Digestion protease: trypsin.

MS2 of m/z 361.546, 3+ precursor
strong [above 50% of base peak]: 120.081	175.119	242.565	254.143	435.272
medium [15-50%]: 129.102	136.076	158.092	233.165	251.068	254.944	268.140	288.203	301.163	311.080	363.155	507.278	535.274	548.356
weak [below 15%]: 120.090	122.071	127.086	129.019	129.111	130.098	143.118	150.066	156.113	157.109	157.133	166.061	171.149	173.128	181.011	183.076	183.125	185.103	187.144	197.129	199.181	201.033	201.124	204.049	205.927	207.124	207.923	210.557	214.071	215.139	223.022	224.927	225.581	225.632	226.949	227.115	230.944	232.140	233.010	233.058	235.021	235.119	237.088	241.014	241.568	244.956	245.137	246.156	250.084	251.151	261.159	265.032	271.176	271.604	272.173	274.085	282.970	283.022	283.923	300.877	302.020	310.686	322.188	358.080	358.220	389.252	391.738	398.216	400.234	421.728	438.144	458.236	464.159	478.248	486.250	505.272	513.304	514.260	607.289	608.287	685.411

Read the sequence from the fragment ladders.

The neutral mass is 1081.616 Da for the 3+ precursor at m/z 361.546.

Take water plus a proton (19.018) as the start and read the y series from the C-terminus:
y1 175.119: +156.101 = R
y2 288.203: +113.084 = L/I
y3 435.272: +147.069 = F
y4 548.356: +113.084 = L/I
y5 685.411: +137.055 = H
Beyond the last y ion, up to the whole peptide (MH+): 397.21 = a gap that this step does not resolve

b series | from N-terminus | start H+ (1.007):
b? 301.163: +300.156 = a gap that this step does not resolve
b? 398.216: +97.053 = P
b? 535.274: +137.058 = H

That gives [gap 300.156]PHLFLR; these steps do not settle the rest. Each L may be isoleucine.

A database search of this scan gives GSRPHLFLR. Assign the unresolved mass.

- GSR: calculated 300.155, observed 300.156
Peptide mass: 1081.614 Da (calculated).

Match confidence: 0.99
Peak labels:
- y1 +R, 175.119
- y2 +L, 288.203
- y3 +F, 435.272
- y4 +L, 548.356
- y5 +H, 685.411
- y6²⁺ +P, 391.738
- y8²⁺ +SR, 513.304
- b3 +GSR, 301.163
- b4 +P, 398.216
- b5 +H, 535.274
- b5²⁺, 268.140
- y1-H2O, 157.109
- y1-NH3, 158.092
- y2-NH3, 271.176
- a5, 507.278
- F immonium, 120.081